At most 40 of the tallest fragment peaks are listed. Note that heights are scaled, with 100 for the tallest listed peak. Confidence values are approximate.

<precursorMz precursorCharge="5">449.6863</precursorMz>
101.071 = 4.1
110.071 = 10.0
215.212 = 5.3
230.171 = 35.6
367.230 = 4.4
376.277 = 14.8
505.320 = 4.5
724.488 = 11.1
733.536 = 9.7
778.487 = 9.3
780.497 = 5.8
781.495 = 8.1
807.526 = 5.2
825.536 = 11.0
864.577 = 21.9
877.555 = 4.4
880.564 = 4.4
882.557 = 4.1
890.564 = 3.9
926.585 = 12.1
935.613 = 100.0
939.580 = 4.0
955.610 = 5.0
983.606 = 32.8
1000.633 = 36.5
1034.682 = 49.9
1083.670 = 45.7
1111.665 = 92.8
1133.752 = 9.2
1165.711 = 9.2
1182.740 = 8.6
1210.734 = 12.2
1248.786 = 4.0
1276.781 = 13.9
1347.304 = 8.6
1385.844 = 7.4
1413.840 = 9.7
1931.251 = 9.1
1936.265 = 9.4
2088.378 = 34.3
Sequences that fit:
#1 [TMT6plex]-HK[TMT6plex]TTGQVVAMK[TMT6plex]K[TMT6plex]	confident, 99%
Theoretical neutral mass: 2243.3959 Da | Precursor error: -0.4 ppm | Explained intensity: 72% | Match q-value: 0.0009 | From protein: Cyclin-dependent kinase 1 (CDK1, P06493) | Species: Homo sapiens | Observed mass: 2243.395 Da
What each peak is:
- Imm-Q, 101.071
- Imm-H, 110.071
- cleaved tag, 230.171
- b1, 367.230
- y1, 376.277
- b2, 724.488
- y2, 733.536
- b3-H2O, 807.526
- b3, 825.536
- y3, 864.577
- b4, 926.585
- y4, 935.613
- a5, 955.610
- b5, 983.606
- y5, 1034.682
- a6, 1083.670
- b6, 1111.665
- y6, 1133.752
- a7, 1182.740
- b7, 1210.734

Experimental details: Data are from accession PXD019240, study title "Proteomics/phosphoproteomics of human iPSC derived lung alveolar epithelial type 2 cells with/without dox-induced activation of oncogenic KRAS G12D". Organism of origin: Homo sapiens. The sample: strain: iPSC line with NKX2-1 GFP and SFTPC tdTomato reporters; material: iPSC-derived alveolar epithelial type 2 cells; genotype: doxycycline-inducible KRAS G12D in AAVS1; extract: whole proteome; tmt mix: doxycycline vs vehicle. Protein digestion was performed with trypsin. Spectra were acquired on Q Exactive HF-X. Fragments with a clear isotope pattern were recalculated as singly charged ions.